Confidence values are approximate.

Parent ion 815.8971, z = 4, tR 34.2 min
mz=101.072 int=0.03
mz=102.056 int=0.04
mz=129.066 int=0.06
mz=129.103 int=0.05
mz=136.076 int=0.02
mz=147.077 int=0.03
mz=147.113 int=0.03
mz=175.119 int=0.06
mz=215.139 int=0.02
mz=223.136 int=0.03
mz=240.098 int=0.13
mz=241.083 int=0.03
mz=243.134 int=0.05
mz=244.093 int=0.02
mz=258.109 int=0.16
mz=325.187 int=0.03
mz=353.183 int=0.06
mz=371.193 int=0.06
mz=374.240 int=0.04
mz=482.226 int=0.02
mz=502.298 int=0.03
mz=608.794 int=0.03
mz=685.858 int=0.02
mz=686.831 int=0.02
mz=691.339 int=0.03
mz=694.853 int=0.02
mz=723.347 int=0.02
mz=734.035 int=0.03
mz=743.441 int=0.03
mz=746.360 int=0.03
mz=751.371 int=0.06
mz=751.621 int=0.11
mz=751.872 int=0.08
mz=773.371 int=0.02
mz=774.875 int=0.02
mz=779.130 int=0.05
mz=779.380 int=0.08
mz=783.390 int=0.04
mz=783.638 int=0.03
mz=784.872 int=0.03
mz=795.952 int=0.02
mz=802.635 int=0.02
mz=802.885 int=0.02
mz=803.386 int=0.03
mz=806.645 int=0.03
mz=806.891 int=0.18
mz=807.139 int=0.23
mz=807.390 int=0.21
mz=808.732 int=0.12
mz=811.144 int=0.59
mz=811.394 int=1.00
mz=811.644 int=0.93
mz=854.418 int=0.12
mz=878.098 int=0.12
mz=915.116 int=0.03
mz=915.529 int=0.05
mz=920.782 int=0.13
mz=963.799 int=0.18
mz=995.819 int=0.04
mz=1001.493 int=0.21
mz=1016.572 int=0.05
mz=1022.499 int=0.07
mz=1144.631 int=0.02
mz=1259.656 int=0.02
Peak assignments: imm Q 101.072, a1 102.056, y1 175.119, y3 2+ 223.136, b2-H2O 240.098, b2-NH3 241.083, EN internal 244.093, b2 258.109, b3-H2O 353.183, b3 371.193, b4-H2O 482.226, b10 2+ 608.794, y18 3+ 734.035, y25 4+ 751.371, y25 4+ isotope 751.621, y25 4+ 2nd isotope 751.872, y12 2+ 773.371, y26 4+ 783.390, y26 4+ isotope 783.638, y20 3+ 808.732, precursor-H2O 4+ 811.144, precursor-NH3 4+ 811.394, precursor-NH3 4+ isotope 811.644, y21 3+ 854.418, y22 3+ 878.098, y23 3+ 920.782, y24 3+ 963.799, y25 3+ 1001.493, y17 2+ 1022.499
Sequences that fit:
#1 EQLEQAHSHRPSGKEEALC(+57.02)QLQEENRR selected as M+1: 90%
Modifications: carbamidomethylation on C19 | Molecular formula: C132H215N47O48S | Explained intensity: 73% | Bonds covered: 12 of 26 | Order not shown by the fragments: S8-H9, P11-E15, E16-E24, N25-R26
Another precursor seems to contribute: LEQDQTTAQLQVQK [z=2] - y1 147.113, b2 243.134, y3 374.240, y4 502.298, y6 743.441, y8 915.529, y9 1016.572, y10 1144.631, y11 1259.656

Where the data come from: Species: Homo sapiens. Recorded for this sample: material: bladder tissue; method: LC-MS/MS, Q Exactive HF. The enzyme used for digestion was trypsin. Ions fragmented via HCD.